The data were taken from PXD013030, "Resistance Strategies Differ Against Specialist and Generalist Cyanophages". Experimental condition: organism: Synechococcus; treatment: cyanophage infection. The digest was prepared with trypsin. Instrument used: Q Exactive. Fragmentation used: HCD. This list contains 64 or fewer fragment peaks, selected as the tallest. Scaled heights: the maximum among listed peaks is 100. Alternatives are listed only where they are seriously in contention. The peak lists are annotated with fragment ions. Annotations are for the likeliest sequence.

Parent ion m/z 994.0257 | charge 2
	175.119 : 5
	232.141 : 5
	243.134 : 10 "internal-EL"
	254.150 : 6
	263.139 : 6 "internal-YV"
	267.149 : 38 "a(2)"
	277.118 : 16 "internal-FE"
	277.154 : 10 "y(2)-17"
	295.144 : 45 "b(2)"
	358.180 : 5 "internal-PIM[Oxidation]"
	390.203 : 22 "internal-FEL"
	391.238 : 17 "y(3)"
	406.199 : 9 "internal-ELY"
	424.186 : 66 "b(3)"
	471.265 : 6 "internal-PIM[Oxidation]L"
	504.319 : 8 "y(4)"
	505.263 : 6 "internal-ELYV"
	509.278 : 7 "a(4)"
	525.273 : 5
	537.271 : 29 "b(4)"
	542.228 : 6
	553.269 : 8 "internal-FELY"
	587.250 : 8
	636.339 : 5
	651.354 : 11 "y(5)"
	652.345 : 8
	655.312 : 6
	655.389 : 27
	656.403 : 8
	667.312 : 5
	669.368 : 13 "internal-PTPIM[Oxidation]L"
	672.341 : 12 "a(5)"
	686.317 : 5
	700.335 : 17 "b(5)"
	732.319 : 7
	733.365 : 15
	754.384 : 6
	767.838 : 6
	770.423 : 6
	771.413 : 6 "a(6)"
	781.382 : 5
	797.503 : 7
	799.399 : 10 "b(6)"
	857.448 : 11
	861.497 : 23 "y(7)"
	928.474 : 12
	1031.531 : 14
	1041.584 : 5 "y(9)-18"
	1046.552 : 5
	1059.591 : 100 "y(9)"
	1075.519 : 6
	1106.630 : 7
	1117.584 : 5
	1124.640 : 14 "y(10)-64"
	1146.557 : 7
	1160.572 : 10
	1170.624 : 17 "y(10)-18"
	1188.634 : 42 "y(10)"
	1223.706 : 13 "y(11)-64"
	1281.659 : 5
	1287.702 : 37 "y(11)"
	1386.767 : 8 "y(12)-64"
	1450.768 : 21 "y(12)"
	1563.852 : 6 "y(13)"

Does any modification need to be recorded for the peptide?
Yes - oxidation on M12.

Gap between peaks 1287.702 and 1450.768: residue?
Delta = 163.066; match: tyrosine (Y) (residue mass 163.063).

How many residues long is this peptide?
16 residues in total.

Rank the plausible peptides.
FFELYVEPTPIM[Oxidation]LPFK
Probability correct: 0.90

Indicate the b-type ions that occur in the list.
b2, b3, b4, b5 and b6.

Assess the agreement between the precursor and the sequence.
The theoretical value, m/z 994.0179, yields a relative error of +7.8 ppm.

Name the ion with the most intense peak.
Ion: y(9). m/z: 1059.591. Corresponds to the last 9 residues (PTPIMLPFK), charge 1+.